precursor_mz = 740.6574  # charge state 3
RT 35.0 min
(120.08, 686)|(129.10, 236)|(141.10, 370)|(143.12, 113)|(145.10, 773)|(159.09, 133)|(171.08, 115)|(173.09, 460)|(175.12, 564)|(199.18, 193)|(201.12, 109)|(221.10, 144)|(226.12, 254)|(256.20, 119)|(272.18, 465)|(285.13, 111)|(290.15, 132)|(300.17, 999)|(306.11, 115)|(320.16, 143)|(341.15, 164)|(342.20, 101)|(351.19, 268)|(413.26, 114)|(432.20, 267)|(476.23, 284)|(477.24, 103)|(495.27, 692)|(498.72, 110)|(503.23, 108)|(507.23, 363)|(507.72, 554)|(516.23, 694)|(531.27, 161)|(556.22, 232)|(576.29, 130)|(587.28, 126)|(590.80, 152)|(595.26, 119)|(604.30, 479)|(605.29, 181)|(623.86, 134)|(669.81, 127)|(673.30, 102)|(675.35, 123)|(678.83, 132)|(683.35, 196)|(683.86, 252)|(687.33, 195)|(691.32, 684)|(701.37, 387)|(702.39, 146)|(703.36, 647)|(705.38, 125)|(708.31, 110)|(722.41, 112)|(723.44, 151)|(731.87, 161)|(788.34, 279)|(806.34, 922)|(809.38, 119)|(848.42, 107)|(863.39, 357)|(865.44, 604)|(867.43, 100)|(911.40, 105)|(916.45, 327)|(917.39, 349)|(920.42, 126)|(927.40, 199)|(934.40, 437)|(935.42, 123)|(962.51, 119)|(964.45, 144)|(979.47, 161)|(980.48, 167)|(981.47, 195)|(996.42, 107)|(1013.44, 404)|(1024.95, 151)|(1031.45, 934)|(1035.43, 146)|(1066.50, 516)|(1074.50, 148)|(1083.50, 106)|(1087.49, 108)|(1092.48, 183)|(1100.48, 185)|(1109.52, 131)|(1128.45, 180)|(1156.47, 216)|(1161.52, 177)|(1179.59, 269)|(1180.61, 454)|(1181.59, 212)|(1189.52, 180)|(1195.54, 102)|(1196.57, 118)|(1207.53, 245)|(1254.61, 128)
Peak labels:
| m/z | ion |
|---|---|
| 120.08 | immonium F |
| 145.10 | a2 |
| 159.09 | immonium W |
| 173.09 | b2 |
| 175.12 | y1 |
| 226.12 | int(PQ) |
| 285.13 | int(FH) |
| 290.15 | y2 |
| 320.16 | b3 |
| 341.15 | int(PQD) |
| 432.20 | b7++ |
| 476.23 | y3 |
| 507.23 | y8-H2O++ |
| 507.72 | y8-NH3++ |
| 516.23 | y8++ |
| 531.27 | int(FFHV) |
| 556.22 | y9-NH3++ |
| 576.29 | a5 |
| 595.26 | b10++ |
| 604.30 | b5 |
| 673.30 | y5-H2O |
| 691.32 | y5 |
| 703.36 | b6 |
| 788.34 | y6-H2O |
| 806.34 | y6 |
| 863.39 | b7 |
| 917.39 | y7-NH3 |
| 934.40 | y7 |
| 964.45 | b8 |
| 1013.44 | y8-H2O |
| 1031.45 | y8 |
| 1074.50 | b9-H2O |
| 1092.48 | b9 |
| 1128.45 | y9 |
| 1161.52 | a10 |
| 1189.52 | b10 |
Peptide: TAFFHVC(cam)TQN(-nh3)PQDSQWDR
Probability: 85%
Not ruled out: TAFFHVC(cam)TQ(-nh3)NPQDSQWDR - 5%
Modifications: carbamidomethylation on C7 and ammonia loss on N10
Chemical formula: C97H134N28O31S
Calculated monoisotopic mass: 2218.9491 Da
Intensity explained: 50%
Source protein: Cyclic GMP-AMP synthase (CGAS, Q8N884)
Residues: 440-457
Protein's organism: Homo sapiens
Precursor neutral mass: 2218.950 Da
Order not shown by the fragments: T1-A2, F4-H5, S14-Q15

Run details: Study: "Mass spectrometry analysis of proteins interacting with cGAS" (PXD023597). organism=Homo sapiens. Sample details: strain: HEK293A; material: cell lysate immunoprecipitate; extract: S-protein agarose pull-down, SDS-PAGE gel slices, trypsin digest. Digestion: trypsin. Data were collected with HCD fragmentation on LTQ Orbitrap Elite.